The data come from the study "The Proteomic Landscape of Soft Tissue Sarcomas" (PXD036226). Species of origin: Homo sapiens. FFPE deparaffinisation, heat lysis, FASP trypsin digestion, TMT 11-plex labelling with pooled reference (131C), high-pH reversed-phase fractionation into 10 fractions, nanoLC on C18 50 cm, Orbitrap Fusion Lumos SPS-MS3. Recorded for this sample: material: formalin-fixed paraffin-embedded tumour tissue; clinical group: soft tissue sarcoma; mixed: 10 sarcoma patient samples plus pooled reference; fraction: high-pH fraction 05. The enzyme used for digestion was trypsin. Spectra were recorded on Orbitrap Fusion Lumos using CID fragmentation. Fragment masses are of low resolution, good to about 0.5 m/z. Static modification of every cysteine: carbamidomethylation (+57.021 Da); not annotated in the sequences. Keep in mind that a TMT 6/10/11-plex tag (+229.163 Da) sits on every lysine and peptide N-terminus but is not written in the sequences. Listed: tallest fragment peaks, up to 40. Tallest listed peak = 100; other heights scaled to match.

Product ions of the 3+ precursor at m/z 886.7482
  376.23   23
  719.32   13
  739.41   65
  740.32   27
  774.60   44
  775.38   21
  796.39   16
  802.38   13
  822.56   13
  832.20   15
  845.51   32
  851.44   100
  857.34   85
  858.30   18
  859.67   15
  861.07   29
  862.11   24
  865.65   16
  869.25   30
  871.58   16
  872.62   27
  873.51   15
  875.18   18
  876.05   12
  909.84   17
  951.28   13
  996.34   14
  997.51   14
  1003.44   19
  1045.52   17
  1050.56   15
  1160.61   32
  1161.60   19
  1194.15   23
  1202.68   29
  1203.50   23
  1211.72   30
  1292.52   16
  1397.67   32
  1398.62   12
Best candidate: VYINYYDMN[+0.9840]AANVGWNN[+0.9840]STFA (doubtful, 20%); or VYINYYDMN[+0.9840]AANVGWN[+0.9840]NSTFA (doubtful, 15%); or VYINYYDMN[+0.9840]AAN[+0.9840]VGWNNSTFA (doubtful, 10%)
The site of the modification is ambiguous.
Matched peaks for the first candidate:
  739.41 b10++
  1160.61 b7
  1211.72 b19++
  1202.68 b19-H2O++
  872.62 b13-H2O++
  1161.60 b7 iso1
  1003.44 b15++
  909.84 b14++
  1045.52 b6
  832.20 b12++
  996.34 y9
  719.32 b4